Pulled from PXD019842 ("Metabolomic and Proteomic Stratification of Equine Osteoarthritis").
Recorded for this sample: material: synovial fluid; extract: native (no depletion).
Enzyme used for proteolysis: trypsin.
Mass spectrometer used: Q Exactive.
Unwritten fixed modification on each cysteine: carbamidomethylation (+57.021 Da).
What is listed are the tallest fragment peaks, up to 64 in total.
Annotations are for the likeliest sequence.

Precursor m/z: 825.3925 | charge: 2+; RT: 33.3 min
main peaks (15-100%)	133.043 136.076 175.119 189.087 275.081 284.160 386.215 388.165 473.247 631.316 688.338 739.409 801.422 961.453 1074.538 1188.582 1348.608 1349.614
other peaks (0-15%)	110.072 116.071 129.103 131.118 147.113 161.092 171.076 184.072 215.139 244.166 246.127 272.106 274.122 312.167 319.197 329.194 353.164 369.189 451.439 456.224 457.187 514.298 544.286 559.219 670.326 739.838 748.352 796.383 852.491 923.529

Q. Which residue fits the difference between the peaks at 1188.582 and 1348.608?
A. It works out to 160.026, which fits cysteine (C) with carbamidomethylation (residue mass 160.031).

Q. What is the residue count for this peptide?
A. It has 16 residues.

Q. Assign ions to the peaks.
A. y1 = 175.119 | y3 = 329.194 | y4 = 386.215 | y5 = 473.247 | y6 = 544.286 | y7 = 631.316 | y8 = 688.338 | y9 = 801.422 | y10 = 961.453 | y11 = 1074.538 | y12 = 1188.582 | y13 = 1348.608 | b2 = 189.087 | y3-NH3 = 312.167 | y4-NH3 = 369.189 | y5-NH3 = 456.224 | y8-H2O = 670.326 | b2-H2O = 171.076 | b3-H2O = 284.160 | b5-NH3 = 559.219 | a2 = 161.092 | int(TL) = 215.139 | int(LC-CO) = 246.127 | int(LC) = 274.122 | int(CN) = 275.081 | int(LCN) = 388.165 | imm. C(cam) = 133.043 | y13 iso1 = 1349.614

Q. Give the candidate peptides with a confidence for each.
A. STLCNLCIGSASGPGR
Confidence: 0.99

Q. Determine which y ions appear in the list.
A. y1, y3, y4, y5, y6, y7, y8, y9, y10, y11, y12 and y13.

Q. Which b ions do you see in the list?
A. b2.